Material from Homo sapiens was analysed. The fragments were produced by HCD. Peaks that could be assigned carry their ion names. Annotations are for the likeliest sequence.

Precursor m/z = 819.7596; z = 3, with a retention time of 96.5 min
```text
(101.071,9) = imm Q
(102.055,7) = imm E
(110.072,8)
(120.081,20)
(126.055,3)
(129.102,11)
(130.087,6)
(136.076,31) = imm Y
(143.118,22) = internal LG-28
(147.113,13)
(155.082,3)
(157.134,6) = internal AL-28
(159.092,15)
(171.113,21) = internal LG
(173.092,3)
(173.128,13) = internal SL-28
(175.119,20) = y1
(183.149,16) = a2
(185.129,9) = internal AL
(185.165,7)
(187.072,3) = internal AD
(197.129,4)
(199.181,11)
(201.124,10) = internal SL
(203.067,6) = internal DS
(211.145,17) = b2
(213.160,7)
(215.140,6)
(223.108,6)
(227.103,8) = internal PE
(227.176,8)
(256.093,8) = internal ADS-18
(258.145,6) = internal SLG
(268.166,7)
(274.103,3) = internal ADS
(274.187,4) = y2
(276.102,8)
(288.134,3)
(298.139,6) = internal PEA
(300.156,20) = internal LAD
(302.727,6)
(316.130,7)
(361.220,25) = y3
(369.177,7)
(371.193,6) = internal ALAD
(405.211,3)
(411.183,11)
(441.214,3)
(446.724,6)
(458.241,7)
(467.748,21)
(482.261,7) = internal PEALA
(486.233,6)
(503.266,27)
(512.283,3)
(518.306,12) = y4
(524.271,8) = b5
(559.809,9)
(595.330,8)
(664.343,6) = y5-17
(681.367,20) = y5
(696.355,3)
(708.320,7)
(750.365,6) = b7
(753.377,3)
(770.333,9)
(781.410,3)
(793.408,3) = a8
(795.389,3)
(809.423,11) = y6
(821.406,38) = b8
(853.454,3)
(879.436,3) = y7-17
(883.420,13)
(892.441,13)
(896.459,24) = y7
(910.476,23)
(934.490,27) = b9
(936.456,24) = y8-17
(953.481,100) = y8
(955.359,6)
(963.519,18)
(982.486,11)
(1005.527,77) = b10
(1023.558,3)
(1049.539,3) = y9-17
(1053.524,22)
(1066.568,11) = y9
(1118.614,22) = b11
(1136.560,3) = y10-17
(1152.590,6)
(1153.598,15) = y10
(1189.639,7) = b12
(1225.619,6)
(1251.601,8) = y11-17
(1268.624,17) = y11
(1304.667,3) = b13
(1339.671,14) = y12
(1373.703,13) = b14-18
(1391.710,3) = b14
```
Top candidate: IPPTDPEALALADSLGSQYR(+0.98)SVR - 99%
Modifications: citrullination on R20
Molecular formula: C107H173N29O37
Mass error: +0.9 ppm
Share of listed intensity explained: 64%
Bond coverage: 18 of 22
From protein: Periplakin (PPL, O60437)
Measured neutral mass: 2456.257 Da